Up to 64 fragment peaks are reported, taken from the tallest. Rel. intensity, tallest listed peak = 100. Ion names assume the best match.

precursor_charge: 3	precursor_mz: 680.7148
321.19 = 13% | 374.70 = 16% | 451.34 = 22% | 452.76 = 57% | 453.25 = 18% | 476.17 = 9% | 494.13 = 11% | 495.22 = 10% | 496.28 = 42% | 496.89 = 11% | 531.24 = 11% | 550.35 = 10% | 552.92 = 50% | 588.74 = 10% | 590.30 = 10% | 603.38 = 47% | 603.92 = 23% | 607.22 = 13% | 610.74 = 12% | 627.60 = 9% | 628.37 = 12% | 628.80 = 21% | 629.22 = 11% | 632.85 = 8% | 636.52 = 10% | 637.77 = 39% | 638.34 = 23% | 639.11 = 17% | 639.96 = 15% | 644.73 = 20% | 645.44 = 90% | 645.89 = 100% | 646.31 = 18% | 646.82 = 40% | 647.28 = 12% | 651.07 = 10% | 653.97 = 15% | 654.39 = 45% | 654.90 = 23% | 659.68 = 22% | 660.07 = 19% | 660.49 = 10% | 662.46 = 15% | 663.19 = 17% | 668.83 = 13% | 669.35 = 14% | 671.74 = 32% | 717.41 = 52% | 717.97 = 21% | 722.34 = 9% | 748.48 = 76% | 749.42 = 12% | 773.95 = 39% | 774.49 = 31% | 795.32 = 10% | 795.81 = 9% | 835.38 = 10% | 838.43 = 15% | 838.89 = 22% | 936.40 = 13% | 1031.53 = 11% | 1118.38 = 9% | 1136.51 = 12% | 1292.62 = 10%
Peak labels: 451.34 y1; 452.76 y5 2+; 476.17 b5-H2O; 494.13 b5; 496.28 y6 2+; 550.35 y2; 552.92 y7 2+; 603.38 y8 2+; 607.22 b6; 660.07 y9 2+; 717.41 y10 2+; 722.34 b7; 748.48 y4; 749.42 y4 isotope; 773.95 y11 2+; 795.32 b15 2+; 835.38 b8; 838.89 y12 2+; 936.40 b9; 1031.53 b10-H2O; 1136.51 b11; 1292.62 b12
First choice: GGSYELDLTISRPTVK(tmtpro) - 99%
Modified residues: a TMTpro tag on K16
Elemental formula: C84[13C]7H151N21[15N]2O29
Monoisotopic mass: 2039.1224 Da
Mass error: +0.1 ppm
Protein match: Htaa domain-containing protein (KY5_2269c, A0A291Q726)
Location: 111-126
Order not shown by the fragments: G1-Y4, P13-T14

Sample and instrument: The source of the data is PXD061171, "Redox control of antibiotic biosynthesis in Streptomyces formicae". Organism: Streptomyces formicae. Conditions of this sample: material: whole-cell biomass; medium: SFM agar; time: 5 days growth. Protein cleavage by trypsin. The mass spectrometer used was Orbitrap Eclipse, with CID as the fragmentation method. The fragment scans are low resolution (about ±0.5 m/z).